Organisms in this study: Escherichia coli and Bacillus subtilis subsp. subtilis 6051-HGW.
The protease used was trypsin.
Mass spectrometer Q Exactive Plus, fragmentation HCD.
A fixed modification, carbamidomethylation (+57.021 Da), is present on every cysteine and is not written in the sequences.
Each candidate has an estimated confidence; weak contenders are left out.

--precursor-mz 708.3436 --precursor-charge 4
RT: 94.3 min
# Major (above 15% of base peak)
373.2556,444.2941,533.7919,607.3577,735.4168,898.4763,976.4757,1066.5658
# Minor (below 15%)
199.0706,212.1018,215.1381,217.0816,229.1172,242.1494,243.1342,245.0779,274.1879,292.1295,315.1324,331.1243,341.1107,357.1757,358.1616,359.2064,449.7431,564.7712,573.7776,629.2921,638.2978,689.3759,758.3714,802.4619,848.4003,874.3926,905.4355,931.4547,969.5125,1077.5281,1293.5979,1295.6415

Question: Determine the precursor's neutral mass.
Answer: Computed: 2829.345 Da. Method: (m/z − 1.00728) × 4.

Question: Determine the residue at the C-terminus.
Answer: Arginine, R.

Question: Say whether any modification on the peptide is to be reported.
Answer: Modifications to report: none.

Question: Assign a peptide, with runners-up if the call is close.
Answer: GALDASKDFATSELEDNPAYQYAVVR
Estimated confidence: firm
Close rivals: none close

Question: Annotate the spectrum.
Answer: 199.0706 int(SE-H2O) | 212.1018 int(NP) | 215.1381 int(EL-CO) | 217.0816 int(SE) | 229.1172 int(LD) | 242.1494 b3+ | 243.1342 int(EL) | 245.0779 int(ED) | 274.1879 y2+ | 292.1295 int(YQ) | 357.1757 b4+ | 358.1616 int(LED) | 373.2556 y3+ | 444.2941 y4+ | 449.7431 y7++ | 533.7919 y9++ | 573.7776 b12-H2O++ | 607.3577 y5+ | 638.2978 b13-H2O++ | 735.4168 y6+ | 758.3714 b8+ | 874.3926 b17-NH3++ | 898.4763 y7+ | 905.4355 b9+ | 969.5125 y8+ | 976.4757 b10+ | 1066.5658 y9+ | 1077.5281 b11+ | 1293.5979 b13+ | 1295.6415 y11+

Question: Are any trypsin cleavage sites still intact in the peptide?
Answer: Yes; the enzyme missed 1, after K7.